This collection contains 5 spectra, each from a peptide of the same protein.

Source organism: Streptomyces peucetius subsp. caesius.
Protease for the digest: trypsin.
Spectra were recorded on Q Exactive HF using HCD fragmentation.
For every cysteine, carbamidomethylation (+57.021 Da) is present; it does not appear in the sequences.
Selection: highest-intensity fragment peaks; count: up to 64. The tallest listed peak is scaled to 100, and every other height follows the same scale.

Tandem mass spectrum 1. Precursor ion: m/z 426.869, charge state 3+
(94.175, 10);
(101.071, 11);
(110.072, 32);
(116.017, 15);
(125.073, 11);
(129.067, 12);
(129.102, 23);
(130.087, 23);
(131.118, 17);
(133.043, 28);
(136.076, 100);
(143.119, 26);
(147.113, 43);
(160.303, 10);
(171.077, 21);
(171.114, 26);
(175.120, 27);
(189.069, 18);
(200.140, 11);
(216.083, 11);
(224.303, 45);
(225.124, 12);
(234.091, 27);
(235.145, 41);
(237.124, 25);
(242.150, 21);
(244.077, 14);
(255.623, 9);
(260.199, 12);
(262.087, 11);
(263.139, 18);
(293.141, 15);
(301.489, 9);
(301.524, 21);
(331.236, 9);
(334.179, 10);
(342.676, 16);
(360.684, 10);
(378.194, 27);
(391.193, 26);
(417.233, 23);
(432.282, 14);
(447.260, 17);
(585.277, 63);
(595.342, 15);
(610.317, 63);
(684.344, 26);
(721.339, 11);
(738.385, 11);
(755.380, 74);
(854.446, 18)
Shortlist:
1. CTYVAVGHSER [almost certain]
Peaks accounted for:
175.120	y1
391.193	y3
585.277	y5
293.141	y5²⁺
684.344	y6
342.676	y6²⁺
755.380	y7
378.194	y7²⁺
854.446	y8
262.087	b2
255.623	y4-H2O²⁺
244.077	b2-H2O
133.043	a1
234.091	a2
143.119	internal VA-CO
171.114	internal VA
235.145	internal YV-CO
263.139	internal YV
334.179	internal YVA
110.072	immonium H
136.076	immonium Y

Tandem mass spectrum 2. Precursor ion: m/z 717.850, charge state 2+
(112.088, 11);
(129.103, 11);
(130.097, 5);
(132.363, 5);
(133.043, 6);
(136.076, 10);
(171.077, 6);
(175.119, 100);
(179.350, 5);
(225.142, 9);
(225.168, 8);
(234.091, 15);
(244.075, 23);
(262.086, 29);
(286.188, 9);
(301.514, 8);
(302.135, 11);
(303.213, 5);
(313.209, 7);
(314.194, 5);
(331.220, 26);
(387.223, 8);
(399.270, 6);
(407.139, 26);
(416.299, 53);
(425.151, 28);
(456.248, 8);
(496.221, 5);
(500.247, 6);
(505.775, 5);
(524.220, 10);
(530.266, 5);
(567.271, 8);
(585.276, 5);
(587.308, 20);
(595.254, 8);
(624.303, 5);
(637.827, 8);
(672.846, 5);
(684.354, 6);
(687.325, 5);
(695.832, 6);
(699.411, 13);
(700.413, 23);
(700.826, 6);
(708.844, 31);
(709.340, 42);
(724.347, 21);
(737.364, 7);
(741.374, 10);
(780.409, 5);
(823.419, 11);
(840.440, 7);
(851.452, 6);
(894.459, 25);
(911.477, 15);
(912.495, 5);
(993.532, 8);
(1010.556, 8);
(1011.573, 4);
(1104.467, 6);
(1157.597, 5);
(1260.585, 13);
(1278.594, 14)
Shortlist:
1. CTYVAVGHSERR [almost certain]
Peaks accounted for:
175.119	y1
331.220	y2
684.354	y5
741.374	y6
840.440	y7
911.477	y8
456.248	y8²⁺
1010.556	y9
505.775	y9²⁺
587.308	y10²⁺
637.827	y11²⁺
262.086	b2
425.151	b3
524.220	b4
595.254	b5
1104.467	b10
1260.585	b11
313.209	y2-H2O
314.194	y2-NH3
530.266	y4-NH3
724.347	y6-NH3
823.419	y7-NH3
894.459	y8-NH3
993.532	y9-NH3
244.075	b2-H2O
407.139	b3-H2O
133.043	a1
234.091	a2
496.221	a4
708.844	p-H2O²⁺
709.340	p-NH3²⁺
112.088	immonium R-NH3
136.076	immonium Y

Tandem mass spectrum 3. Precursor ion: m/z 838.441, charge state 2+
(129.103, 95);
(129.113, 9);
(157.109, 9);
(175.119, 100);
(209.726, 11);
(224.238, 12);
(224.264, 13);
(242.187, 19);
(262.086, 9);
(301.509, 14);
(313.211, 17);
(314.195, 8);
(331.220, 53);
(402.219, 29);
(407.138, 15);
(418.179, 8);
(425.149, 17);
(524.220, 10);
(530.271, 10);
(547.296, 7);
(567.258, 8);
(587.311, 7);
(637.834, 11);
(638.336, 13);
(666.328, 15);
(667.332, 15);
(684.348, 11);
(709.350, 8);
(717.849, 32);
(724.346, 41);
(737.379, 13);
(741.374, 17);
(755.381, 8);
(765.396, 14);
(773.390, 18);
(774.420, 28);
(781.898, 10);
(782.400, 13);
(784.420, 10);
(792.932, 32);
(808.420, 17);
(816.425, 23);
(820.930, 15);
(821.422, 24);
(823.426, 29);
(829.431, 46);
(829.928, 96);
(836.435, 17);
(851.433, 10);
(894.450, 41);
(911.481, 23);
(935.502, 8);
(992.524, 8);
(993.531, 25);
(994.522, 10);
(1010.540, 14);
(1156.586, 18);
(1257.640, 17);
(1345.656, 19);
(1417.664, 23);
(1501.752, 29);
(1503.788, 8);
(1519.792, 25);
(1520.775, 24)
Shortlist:
1. LKCTYVAVGHSERR [almost certain]
Peaks accounted for:
175.119	y1
331.220	y2
547.296	y4
684.348	y5
741.374	y6
911.481	y8
1010.540	y9
587.311	y10²⁺
637.834	y11²⁺
717.849	y12²⁺
781.898	y13²⁺
242.187	b2
402.219	b3
666.328	b5
765.396	b6
836.435	b7
935.502	b8
992.524	b9
1345.656	b12
1501.752	b13
157.109	y1-H2O
313.211	y2-H2O
314.195	y2-NH3
530.271	y4-NH3
667.332	y5-NH3
724.346	y6-NH3
894.450	y8-NH3
993.531	y9-NH3
1156.586	y10-NH3
1257.640	y11-NH3
1417.664	y12-NH3
773.390	y13-NH3²⁺
638.336	a5
829.431	p-H2O²⁺
829.928	p-NH3²⁺
262.086	internal CT
407.138	internal CTY-H2O
425.149	internal CTY
524.220	internal CTYV
129.113	immonium R
782.400	y13²⁺ 13C

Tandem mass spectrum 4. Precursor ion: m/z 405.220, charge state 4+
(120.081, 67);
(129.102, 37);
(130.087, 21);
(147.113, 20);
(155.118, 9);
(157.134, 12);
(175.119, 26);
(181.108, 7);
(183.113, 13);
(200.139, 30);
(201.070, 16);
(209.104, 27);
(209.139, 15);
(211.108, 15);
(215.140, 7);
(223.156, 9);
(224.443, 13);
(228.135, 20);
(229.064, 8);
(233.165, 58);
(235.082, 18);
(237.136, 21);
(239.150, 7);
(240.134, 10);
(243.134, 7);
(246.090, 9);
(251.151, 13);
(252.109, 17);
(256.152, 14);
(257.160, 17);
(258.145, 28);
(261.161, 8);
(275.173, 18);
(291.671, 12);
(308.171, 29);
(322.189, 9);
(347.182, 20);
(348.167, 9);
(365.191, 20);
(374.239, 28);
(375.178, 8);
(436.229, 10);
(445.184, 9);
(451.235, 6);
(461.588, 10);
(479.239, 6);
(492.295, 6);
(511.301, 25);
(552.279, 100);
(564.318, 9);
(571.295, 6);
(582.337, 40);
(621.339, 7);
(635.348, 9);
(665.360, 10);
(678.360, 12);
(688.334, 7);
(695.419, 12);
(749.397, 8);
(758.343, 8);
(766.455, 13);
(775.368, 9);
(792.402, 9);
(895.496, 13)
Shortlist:
1. MNLNHLEAIAHVQK [almost certain]
Peaks accounted for:
147.113	y1
275.173	y2
374.239	y3
511.301	y4
256.152	y4²⁺
582.337	y5
291.671	y5²⁺
695.419	y6
766.455	y7
895.496	y8
246.090	b2
129.102	y1-H2O
130.087	y1-NH3
257.160	y2-H2O
258.145	y2-NH3
564.318	y10-H2O²⁺
621.339	y11-H2O²⁺
229.064	b2-NH3
308.171	internal AHV
322.189	internal IAH
365.191	internal LNH
436.229	internal AHVQ
479.239	internal NLNH

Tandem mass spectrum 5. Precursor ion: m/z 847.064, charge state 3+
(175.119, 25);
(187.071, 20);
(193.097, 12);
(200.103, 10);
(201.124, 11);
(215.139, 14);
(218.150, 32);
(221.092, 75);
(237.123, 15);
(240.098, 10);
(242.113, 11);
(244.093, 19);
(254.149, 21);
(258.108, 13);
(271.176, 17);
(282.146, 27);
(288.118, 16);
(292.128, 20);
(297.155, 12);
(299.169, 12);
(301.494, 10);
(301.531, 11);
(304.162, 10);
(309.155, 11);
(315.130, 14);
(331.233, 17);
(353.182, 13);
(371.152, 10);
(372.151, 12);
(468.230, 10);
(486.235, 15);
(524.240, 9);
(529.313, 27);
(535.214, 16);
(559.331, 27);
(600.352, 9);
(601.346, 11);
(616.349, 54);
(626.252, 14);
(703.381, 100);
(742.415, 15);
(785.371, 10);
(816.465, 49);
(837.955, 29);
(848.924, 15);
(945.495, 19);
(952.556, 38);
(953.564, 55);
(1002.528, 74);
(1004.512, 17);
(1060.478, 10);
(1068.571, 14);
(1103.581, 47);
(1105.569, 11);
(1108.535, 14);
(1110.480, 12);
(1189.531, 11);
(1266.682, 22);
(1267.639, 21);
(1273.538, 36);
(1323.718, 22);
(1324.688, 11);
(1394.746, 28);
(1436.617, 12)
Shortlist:
1. YGAQDISAHDSGAYTGEISGPMLAK [almost certain]
Peaks accounted for:
218.150	y2
331.233	y3
559.331	y5
616.349	y6
703.381	y7
816.465	y8
945.495	y9
1002.528	y10
1103.581	y11
221.092	b2
292.128	b3
535.214	b5
1273.538	b13
1436.617	b14
201.124	y2-NH3
193.097	a2
187.071	internal GE
200.103	internal AQ
242.113	internal SGP
244.093	internal QD
288.118	internal TGE
315.130	internal AQD
372.151	internal GAQD

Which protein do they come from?
Triosephosphate isomerase (tpiA, A0ABY6I3E8).

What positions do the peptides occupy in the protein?
MNLNHLEAIAHVQK (14-27), YGAQDISAHDSGAYTGEISGPMLAK (67-91), LKCTYVAVGHSERR (92-105), CTYVAVGHSER (94-104), CTYVAVGHSERR (94-105).

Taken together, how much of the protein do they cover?
Coverage 21% (53/258 residues).